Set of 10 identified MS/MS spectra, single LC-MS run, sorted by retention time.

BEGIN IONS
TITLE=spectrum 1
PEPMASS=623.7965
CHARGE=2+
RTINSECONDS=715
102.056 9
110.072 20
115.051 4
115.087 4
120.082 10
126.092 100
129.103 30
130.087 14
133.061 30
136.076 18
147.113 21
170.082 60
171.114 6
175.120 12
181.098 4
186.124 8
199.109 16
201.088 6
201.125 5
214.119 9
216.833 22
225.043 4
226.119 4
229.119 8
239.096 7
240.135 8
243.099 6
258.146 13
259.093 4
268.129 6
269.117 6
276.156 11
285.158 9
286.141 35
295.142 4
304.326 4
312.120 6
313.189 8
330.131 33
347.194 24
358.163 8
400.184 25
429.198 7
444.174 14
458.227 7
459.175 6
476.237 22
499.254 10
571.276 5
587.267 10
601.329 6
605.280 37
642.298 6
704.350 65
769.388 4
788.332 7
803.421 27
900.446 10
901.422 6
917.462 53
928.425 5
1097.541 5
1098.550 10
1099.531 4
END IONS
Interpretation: DK[Malonyl]NVVEEAEK 0.99
Mass error: +4.8 ppm; Neutral mass: 1245.578 Da
Matched peaks: immonium E (102.056) | y1-18 (129.103) | y1-17 (130.087) | y1 (147.113) | y2-18 (258.146) | y2 (276.156) | b2-18 (312.120) | internal NVV (313.189) | b2 (330.131) | y3 (347.194) | internal VEE (358.163) | internal VEEA (429.198) | b3 (444.174) | y4-18 (458.227) | internal EEAE (459.175) | y4 (476.237) | y5-18 (587.267) | y5 (605.280) | y6 (704.350) | y7 (803.421) | y8 (917.462)

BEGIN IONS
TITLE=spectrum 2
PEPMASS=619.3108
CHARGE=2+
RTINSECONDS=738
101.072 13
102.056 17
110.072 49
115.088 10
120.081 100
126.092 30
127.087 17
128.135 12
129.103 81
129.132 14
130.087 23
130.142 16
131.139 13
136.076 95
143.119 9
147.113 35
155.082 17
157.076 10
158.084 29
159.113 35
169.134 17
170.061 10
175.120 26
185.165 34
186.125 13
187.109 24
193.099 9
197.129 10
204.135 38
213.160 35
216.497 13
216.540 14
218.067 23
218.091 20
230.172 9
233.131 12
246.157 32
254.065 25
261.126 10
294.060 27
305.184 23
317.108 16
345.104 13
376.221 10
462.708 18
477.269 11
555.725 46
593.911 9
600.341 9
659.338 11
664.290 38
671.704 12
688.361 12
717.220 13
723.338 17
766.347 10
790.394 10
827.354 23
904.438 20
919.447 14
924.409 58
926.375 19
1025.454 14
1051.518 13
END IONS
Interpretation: VLTPYSSEDAR 0.99
Mass error: +6.8 ppm; Neutral mass: 1236.607 Da
Matched peaks: immonium E (102.056) | immonium Y (136.076) | y1 (175.120) | a2 (185.165) | b2 (213.160) | y2 (246.157) | y8^2 (462.708) | y6 (664.290) | y7 (827.354) | y8 (924.409) | y9 (1025.454)

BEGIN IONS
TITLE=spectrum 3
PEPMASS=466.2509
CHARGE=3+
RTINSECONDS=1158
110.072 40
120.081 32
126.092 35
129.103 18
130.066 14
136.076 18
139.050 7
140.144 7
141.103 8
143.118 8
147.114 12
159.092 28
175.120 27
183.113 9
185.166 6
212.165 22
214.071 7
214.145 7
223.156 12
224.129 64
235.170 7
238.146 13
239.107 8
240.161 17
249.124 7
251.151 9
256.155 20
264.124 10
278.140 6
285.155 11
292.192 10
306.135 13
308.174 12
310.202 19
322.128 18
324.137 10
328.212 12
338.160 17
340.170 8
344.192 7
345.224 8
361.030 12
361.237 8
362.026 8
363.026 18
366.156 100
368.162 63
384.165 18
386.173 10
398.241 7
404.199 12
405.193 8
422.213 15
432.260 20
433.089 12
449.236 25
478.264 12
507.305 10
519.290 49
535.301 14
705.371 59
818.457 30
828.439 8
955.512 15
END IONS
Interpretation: LNK[Malonyl]HIWSSGIR 0.99
Mass error: +3.6 ppm; Neutral mass: 1395.731 Da
Matched peaks: immonium H (110.072) | immonium W (159.092) | y1 (175.120) | y3 (345.224) | y4 (432.260) | y8^2 (478.264) | y5 (519.290) | y6 (705.371) | y7 (818.457) | y8 (955.512)

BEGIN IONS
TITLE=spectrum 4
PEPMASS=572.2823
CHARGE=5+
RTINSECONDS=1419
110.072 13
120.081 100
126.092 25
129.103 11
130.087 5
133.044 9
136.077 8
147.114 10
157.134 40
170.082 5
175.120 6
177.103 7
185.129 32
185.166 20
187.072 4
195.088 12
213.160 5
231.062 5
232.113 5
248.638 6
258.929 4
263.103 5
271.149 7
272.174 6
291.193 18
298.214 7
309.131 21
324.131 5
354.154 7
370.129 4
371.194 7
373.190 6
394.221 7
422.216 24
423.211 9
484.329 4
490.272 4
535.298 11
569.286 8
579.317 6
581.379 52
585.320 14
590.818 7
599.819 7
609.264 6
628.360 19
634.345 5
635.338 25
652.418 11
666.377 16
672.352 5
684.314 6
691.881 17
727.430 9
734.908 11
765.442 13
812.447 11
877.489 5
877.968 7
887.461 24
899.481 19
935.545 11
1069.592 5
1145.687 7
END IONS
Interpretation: GHNIFDDGGFGEVHADPIK[Malonyl]VERPHK 0.90
Mass error: +6.0 ppm; Neutral mass: 2856.375 Da
Matched peaks: immonium H (110.072) | immonium F (120.081) | y1-18 (129.103) | y1-17 (130.087) | y1 (147.114) | b2 (195.088) | b3 (309.131) | internal HAD (324.131) | a4 (394.221) | b4 (422.216) | y7^2 (490.272) | b5 (569.286) | y5 (666.377) | b6 (684.314) | y6 (765.442)

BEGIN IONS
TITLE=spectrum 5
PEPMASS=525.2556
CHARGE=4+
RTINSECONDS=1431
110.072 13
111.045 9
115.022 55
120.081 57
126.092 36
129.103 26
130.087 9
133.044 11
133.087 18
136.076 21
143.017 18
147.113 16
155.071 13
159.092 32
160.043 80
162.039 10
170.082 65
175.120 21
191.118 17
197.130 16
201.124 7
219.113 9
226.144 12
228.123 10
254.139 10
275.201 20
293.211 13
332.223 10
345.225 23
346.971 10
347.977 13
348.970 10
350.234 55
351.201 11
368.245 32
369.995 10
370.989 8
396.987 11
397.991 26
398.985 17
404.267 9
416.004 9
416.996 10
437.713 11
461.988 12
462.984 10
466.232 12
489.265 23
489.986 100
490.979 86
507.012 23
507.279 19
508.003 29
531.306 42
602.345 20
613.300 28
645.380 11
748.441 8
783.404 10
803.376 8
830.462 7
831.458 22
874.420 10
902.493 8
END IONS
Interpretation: VHDSHNIAFTC[Carbamidomethyl]K[Malonyl]AWGIR 0.90
Mass error: +3.9 ppm; Neutral mass: 2096.993 Da
Matched peaks: immonium H (110.072) | immonium F (120.081) | immonium C(cam) (133.044) | immonium W (159.092) | y1 (175.120) | y3 (345.225) | b8^2 (437.713) | y4 (531.306) | y5 (602.345) | b7 (803.376) | b8 (874.420)

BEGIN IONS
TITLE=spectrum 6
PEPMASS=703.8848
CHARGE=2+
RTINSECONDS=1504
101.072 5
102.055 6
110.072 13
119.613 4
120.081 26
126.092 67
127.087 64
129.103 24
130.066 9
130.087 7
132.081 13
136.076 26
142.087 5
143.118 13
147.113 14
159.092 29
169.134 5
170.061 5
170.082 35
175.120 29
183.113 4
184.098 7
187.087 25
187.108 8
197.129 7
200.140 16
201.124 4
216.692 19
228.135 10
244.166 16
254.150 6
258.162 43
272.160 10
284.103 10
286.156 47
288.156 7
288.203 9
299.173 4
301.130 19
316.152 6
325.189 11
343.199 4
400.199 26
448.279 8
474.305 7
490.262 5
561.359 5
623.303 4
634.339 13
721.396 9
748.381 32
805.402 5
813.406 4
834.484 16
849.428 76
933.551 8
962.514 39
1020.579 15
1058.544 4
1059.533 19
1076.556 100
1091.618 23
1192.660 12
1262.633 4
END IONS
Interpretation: K[Malonyl]TASVLC[Carbamidomethyl]LTTVK 0.90
Mass error: +4.5 ppm; Neutral mass: 1405.755 Da
Matched peaks: y1-18 (129.103) | y1-17 (130.087) | y1 (147.113) | a1 (187.108) | a2 (288.156) | b2 (316.152) | y4 (448.279) | y5 (561.359) | y6 (721.396) | y7 (834.484) | y8 (933.551) | y9 (1020.579) | y10 (1091.618) | y11 (1192.660)

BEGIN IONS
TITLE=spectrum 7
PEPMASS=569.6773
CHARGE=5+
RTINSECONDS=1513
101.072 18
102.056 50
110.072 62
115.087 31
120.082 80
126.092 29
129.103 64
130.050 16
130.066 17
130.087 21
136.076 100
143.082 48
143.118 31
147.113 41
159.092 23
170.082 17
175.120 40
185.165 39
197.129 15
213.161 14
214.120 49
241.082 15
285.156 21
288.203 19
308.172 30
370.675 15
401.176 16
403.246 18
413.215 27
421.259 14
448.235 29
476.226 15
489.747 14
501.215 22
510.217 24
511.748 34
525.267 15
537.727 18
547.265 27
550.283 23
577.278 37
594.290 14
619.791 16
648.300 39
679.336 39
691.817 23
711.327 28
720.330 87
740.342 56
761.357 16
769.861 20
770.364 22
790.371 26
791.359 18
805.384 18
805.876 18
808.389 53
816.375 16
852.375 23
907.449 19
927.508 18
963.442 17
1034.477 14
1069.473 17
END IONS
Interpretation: HK[Malonyl]IEEEVAAAAAVGSGGFAFHEHHEK 0.99
Mass error: +8.4 ppm; Neutral mass: 2843.350 Da
Matched peaks: immonium E (102.056) | immonium H (110.072) | internal AA-28 (115.087) | immonium F (120.082) | y1-18 (129.103) | y2-17^2 (130.066) | y1-17 (130.087) | internal AA (143.082) | y1 (147.113) | internal AAA (214.120) | internal AAAA (285.156) | y3 (413.215) | b7^2 (476.226) | internal IEEE (501.215) | b8^2 (511.748) | b9^2 (547.265) | y4 (550.283) | b4 (594.290) | y10^2 (619.791) | y11^2 (648.300) | y12^2 (691.817) | y13-18^2 (711.327) | y13^2 (720.330) | y14-17^2 (761.357) | y14^2 (769.861) | y14^2 iso1 (770.364) | y15^2 (805.384) | y15^2 iso1 (805.876) | y6 (816.375) | b6 (852.375) | y7 (963.442) | y8 (1034.477)

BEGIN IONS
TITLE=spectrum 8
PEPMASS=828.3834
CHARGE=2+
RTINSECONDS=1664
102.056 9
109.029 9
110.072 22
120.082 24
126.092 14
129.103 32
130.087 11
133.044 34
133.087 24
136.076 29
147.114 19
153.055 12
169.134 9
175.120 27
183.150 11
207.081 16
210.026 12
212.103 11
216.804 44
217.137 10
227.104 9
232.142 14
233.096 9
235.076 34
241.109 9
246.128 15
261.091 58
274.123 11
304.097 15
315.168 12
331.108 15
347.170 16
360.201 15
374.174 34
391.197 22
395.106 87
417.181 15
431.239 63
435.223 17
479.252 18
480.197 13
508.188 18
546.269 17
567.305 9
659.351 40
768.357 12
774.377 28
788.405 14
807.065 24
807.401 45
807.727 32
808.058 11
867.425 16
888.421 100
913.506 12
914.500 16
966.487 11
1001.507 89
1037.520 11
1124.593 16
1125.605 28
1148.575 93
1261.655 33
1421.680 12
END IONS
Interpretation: M[Oxidation]SC[Carbamidomethyl]LFINDLDAGAGR 0.99
Mass error: +4.8 ppm; Neutral mass: 1654.752 Da
Matched peaks: immonium F (120.082) | immonium C(cam) (133.044) | y1 (175.120) | a2 (207.081) | y2 (232.142) | b2 (235.076) | internal C[Carbamidomethyl]L-28 (246.128) | internal C[Carbamidomethyl]L (274.123) | b3-64 (331.108) | y4 (360.201) | b3 (395.106) | y5 (431.239) | a4 (480.197) | b4 (508.188) | y6 (546.269) | y7 (659.351) | y8 (774.377) | y9 (888.421) | y10 (1001.507) | y11 (1148.575) | y12 (1261.655) | y13 (1421.680)

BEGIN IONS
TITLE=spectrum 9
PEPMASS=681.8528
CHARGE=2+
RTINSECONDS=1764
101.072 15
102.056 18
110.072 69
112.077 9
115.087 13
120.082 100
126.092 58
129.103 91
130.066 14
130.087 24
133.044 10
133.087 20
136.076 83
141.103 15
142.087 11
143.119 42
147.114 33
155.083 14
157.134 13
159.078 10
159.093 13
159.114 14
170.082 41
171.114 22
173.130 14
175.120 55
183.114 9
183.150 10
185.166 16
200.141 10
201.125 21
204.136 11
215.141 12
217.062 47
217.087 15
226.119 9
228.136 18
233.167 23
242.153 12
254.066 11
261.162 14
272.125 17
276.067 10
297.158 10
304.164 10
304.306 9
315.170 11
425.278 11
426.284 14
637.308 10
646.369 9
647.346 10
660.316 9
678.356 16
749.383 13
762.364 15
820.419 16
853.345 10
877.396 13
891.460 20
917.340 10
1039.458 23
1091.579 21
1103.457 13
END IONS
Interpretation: GK[Malonyl]SLAAALMSEAK 0.90
Mass error: +3.7 ppm; Neutral mass: 1361.691 Da
Matched peaks: immonium E (102.056) | y1-18 (129.103) | y1-17 (130.087) | y1 (147.114) | y2-18 (200.141) | y2-17 (201.125) | b2 (272.125) | y6 (678.356) | y7 (749.383) | y8 (820.419) | y9 (891.460) | y11 (1091.579)

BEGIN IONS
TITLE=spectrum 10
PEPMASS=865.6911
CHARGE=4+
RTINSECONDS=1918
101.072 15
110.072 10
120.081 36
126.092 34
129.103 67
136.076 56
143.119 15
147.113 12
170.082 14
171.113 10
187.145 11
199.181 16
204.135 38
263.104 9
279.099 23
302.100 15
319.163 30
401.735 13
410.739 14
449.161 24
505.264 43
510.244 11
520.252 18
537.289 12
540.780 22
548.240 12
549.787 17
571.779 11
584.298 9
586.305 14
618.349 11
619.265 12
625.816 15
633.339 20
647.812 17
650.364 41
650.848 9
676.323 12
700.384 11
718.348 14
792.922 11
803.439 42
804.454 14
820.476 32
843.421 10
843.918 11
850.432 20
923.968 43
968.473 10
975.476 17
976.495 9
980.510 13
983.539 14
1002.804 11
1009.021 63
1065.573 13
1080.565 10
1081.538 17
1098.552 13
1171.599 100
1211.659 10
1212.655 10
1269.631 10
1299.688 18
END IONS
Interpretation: QASHLLK[Malonyl]YDSTLGIFDADVKPVGDNAISVDGK 0.99
Mass error: +4.3 ppm; Neutral mass: 3458.735 Da
Matched peaks: a1 (101.072) | immonium H (110.072) | immonium F (120.081) | y1-18 (129.103) | immonium Y (136.076) | internal LG-28 (143.119) | y1 (147.113) | internal LG (171.113) | y2 (204.135) | internal FD (263.104) | internal YD (279.099) | internal DAD (302.100) | y3 (319.163) | y5 (505.264) | b5-17 (520.252) | b9^2 (571.779) | y12^2 (586.305) | y6 (618.349) | b6-17 (633.339) | b6 (650.364) | y16^2 (792.922) | y17^2 (850.432) | y18^2 (923.968) | y10 (975.476) | y10 iso1 (976.495) | y19^2 (980.510) | y20^2 (1009.021) | y12 (1171.599) | y13 (1299.688)

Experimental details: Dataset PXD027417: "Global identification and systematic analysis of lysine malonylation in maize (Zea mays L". Source organism: Zea mays. Qualitative survey of lysine malonylation in maize young leaves. Leaf protein pooled from three plants was digested, fractionated and enriched with an anti-malonyllysine antibody, then analysed by LC-MS/MS to map malonylation sites; there is no comparison between conditions. Sample details: strain: Qingnong-11; material: young leaves; time: four-leaf stage; setting: greenhouse, 25 °C; extract: anti-malonyllysine antibody enrichment of tryptic peptides. Protease for the digest: trypsin. Precursors were fragmented using HCD; instrument: Q Exactive Plus.